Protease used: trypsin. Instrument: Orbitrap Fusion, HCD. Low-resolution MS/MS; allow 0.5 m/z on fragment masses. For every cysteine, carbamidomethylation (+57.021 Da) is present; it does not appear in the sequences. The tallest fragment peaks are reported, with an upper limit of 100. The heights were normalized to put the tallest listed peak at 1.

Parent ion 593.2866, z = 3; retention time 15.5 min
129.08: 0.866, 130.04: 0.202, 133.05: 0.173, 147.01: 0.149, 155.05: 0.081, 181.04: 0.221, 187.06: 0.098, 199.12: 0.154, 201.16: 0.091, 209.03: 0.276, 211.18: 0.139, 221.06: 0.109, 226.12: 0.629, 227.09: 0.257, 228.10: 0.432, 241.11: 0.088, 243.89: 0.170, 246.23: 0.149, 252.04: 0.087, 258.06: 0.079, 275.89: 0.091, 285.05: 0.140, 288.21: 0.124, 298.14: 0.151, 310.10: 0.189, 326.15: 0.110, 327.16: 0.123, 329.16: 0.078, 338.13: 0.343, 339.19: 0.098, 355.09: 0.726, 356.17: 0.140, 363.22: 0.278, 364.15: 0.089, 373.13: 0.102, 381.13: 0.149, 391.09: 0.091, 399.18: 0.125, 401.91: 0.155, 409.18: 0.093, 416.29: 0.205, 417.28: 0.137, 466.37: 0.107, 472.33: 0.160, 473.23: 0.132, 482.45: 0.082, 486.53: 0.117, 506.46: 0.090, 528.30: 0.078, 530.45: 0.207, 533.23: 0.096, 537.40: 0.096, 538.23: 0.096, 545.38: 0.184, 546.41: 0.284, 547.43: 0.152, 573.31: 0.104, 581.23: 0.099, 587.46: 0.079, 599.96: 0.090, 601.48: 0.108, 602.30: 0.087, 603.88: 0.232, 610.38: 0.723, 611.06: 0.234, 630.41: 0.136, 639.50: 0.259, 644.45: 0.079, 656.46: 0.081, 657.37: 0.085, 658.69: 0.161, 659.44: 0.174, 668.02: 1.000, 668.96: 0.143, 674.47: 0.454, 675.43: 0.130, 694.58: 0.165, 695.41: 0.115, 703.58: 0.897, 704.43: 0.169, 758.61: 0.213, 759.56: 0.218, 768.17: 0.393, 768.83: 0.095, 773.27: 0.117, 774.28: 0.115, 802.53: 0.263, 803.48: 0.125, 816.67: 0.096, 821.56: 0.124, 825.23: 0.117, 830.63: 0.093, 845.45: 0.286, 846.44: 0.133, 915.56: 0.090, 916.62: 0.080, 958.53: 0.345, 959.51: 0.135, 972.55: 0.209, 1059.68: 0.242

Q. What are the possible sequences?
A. ENEADCSGLKEELRK [0.99]

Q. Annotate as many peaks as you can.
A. 129.08 (y1-18); 147.01 (y1); 226.12 (b2-18); 338.13 (y5^2); 355.09 (b3-18); 356.17 (b3-18 isotope); 373.13 (b3); 416.29 (y3); 528.30 (y4-17); 530.45 (y9^2); 545.38 (y4); 587.46 (parent-18^3); 610.38 (y10^2); 668.02 (y11^2); 674.47 (y5); 675.43 (y5 isotope); 703.58 (y12^2); 768.17 (y13^2); 802.53 (y6); 803.48 (y6 isotope); 825.23 (y14^2); 915.56 (y7); 972.55 (y8); 1059.68 (y9)